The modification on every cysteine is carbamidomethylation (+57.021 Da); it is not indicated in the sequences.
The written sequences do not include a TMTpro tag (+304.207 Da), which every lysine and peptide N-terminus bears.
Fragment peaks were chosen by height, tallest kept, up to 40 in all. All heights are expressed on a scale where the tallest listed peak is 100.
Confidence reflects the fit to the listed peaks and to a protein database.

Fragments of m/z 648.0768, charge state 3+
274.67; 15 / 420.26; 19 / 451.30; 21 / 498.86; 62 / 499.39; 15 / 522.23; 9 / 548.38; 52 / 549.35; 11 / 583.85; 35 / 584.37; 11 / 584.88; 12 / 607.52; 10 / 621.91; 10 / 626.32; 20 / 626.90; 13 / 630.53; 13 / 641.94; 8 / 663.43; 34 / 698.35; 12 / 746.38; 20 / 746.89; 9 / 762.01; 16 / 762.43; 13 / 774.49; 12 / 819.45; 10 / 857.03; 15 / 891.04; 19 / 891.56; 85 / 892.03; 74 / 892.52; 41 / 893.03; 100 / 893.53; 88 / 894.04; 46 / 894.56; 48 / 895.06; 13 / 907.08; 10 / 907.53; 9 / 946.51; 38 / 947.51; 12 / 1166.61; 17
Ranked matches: {"DQILGDLKK": "high, 99%"}
Bonds covered: 5 of 8
Protein: Cell division protein FtsX (KY5_3128c, A0A291Q9F0)
Location: 85-93
Measured neutral mass: 1941.209 Da
Peak identities: y3++ at 498.86, b2 at 548.38, b6 at 946.51, y1 at 451.30, b8++ at 746.38, b1 at 420.26, y8++ at 762.01, b2++ at 274.67, b6 iso1 at 947.51, b4 at 774.49, y7++ at 698.35, b2 iso1 at 549.35

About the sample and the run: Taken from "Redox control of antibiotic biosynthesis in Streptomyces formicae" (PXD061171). The analysed material came from Streptomyces formicae. Sample details: material: whole-cell biomass; medium: SFM agar; time: 5 days growth. Peptides were produced with trypsin as the protease. For these measurements the instrument was Orbitrap Eclipse and fragmentation was done by CID. Fragment tolerance: 0.5 m/z.